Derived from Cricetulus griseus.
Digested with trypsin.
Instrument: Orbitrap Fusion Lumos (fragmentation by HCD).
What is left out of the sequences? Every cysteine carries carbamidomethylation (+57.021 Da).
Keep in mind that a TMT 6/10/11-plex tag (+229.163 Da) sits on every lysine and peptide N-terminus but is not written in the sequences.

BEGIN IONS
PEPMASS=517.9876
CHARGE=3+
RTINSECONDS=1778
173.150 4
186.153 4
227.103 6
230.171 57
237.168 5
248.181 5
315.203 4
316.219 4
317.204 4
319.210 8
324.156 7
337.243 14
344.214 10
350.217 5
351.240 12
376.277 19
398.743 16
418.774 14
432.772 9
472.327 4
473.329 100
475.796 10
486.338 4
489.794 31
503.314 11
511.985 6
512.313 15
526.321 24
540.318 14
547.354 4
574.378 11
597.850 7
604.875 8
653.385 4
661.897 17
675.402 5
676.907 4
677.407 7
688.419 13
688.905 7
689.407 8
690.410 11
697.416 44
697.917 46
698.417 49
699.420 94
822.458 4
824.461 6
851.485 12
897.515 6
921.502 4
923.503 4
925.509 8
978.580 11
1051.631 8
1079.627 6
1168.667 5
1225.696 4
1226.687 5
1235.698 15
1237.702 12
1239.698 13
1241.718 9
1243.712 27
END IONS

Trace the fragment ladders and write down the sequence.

Charge 3+ and m/z 517.9876 put the neutral mass of the precursor at 1550.941 Da.

Reading the y ions from the C-terminus, with water plus a proton (19.018) as the start:
y1 376.277: +357.259 = K(+229.16)
y2 473.329: +97.052 = P
y3 574.378: +101.049 = T
y4 688.419: +114.041 = N
y5 851.485: +163.066 = Y
Last y ion to whole peptide (MH+): 700.46 = perhaps K(+229.16) + N, after taking off the terminal +229.16 (order unknown)

b ladder from the N-terminus, baseline proton = 1.007:
b1 344.214: +343.207 = N with the terminal +229.16
b ion 978.580: +634.366 = a gap, not read here
b ion 1079.627: +101.047 = T
Delta mass, final b ion to full peptide (MH+ minus water): 454.31 = perhaps K(+229.16) + P (order unknown)

b 344.214 plus y 851.485 differs from the neutral mass plus two protons by 357.26 = K(+229.16)

The peptide matched here is NKYNTPK; its mass is calculated as 1550.939 Da.

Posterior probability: 0.99
Interpreted peaks: tag ion 230.171, y2(2+) 237.168, a1 316.219, b1 344.214, b2(2+) 351.240, y1 376.277, b3(2+) 432.772, y2 473.329, b4(2+) 489.794, prec-H2O(3+) 511.985, prec-NH3(3+) 512.313, b5(2+) 540.318, y3 574.378, y6(2+) 604.875, y4 688.419, y5 851.485, b4 978.580, a5 1051.631, b5 1079.627